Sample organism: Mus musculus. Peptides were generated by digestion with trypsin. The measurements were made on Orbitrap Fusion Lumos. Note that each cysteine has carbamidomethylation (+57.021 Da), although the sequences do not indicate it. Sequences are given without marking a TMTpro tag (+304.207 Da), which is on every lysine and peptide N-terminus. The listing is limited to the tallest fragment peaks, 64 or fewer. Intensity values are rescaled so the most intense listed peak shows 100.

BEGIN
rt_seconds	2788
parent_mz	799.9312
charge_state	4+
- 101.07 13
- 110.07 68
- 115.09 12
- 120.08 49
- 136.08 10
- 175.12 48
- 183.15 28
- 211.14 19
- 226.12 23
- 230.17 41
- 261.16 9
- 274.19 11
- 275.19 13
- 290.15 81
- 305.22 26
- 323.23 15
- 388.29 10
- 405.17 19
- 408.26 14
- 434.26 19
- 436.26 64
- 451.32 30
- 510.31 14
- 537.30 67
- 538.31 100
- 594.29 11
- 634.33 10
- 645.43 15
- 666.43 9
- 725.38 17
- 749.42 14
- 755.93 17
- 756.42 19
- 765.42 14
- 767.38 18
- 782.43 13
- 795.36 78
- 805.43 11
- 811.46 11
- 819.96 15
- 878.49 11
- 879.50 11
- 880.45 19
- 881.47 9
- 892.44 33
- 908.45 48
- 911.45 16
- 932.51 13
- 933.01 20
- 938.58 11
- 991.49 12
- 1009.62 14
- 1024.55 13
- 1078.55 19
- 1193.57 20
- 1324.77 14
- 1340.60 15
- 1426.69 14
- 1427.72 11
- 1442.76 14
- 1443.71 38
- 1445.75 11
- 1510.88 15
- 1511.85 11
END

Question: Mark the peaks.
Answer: 175.12 = y1 | 938.58 = y5 | 1009.62 = y6 | 1324.77 = y9 | 755.93 = y11++ | 819.96 = y12++ | 932.51 = y14++ | 434.26 = b1 | 594.29 = b2 | 795.36 = b4 | 908.45 = b5 | 880.45 = a5 | 101.07 = imm(Q) | 120.08 = imm(F) | 305.22 = whole tag | 756.42 = y11++ iso1 | 933.01 = y14++ iso1

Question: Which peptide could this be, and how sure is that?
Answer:
  ECSNIPLSQPQQGEAMLASFKPR	99%

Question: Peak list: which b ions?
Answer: b1, b2, b4 and b5.

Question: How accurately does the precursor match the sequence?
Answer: Calc. m/z 799.9239, error +9.1 ppm.